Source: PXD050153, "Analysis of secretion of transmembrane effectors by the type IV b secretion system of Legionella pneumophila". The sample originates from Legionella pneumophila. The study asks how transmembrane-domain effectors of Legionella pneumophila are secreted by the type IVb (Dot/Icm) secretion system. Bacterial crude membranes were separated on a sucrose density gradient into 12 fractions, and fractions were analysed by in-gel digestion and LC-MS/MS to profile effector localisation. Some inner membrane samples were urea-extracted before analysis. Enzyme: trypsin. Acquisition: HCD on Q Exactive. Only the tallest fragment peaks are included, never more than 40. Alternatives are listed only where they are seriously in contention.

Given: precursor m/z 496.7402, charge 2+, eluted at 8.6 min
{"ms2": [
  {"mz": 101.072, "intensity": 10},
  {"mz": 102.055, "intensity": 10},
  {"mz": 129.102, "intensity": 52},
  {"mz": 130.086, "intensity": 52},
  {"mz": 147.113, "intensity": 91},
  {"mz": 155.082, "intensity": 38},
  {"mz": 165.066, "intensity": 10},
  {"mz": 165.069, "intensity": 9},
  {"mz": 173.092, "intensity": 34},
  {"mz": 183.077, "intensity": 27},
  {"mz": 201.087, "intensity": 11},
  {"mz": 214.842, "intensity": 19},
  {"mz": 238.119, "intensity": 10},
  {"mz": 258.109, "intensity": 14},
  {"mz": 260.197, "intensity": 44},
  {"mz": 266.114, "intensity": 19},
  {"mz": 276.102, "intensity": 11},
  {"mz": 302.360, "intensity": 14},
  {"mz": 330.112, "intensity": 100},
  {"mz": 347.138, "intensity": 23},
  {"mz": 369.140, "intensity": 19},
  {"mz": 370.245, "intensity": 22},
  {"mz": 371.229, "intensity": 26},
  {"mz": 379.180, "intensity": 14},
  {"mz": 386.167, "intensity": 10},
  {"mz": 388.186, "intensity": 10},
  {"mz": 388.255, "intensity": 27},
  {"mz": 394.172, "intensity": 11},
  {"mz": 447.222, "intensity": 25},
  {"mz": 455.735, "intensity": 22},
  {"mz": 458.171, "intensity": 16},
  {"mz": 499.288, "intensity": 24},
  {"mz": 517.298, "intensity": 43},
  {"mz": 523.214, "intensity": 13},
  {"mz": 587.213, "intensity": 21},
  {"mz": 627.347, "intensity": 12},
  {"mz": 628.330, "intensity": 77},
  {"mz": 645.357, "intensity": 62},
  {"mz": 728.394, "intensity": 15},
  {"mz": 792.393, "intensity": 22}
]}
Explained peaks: 147.113 y1 +K | 260.197 y2 +L | 388.255 y3 +Q | 517.298 y4 +E | 645.357 y5 +Q | 792.393 y6 +M(ox) | 201.087 b2 +EA | 129.102 y1-H2O | 130.086 y1-NH3 | 370.245 y3-H2O | 371.229 y3-NH3 | 499.288 y4-H2O | 627.347 y5-H2O | 628.330 y5-NH3 | 728.394 y6-CH4SO | 388.186 y6-NH3(2+) | 183.077 b2-H2O | 330.112 b3-H2O | 458.171 b4-H2O | 587.213 b5-H2O | 102.055 a1 | 173.092 a2 | 258.109 int. QE | 276.102 int. M(ox)Q | 347.138 int. AM(ox)Q | 386.167 int. QEQ | 101.072 Imm-Q
Peptide call: EAM(ox)QEQLK
Estimated confidence: 99%
PTMs: oxidation on M3
Elemental formula: C40H69N11O16S
Calculated monoisotopic mass: 991.4644 Da
Precursor error: +1.4 ppm
Intensity explained: 80%
Bonds covered: 6 of 7
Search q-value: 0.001
Stretches of unproven order: E1-A2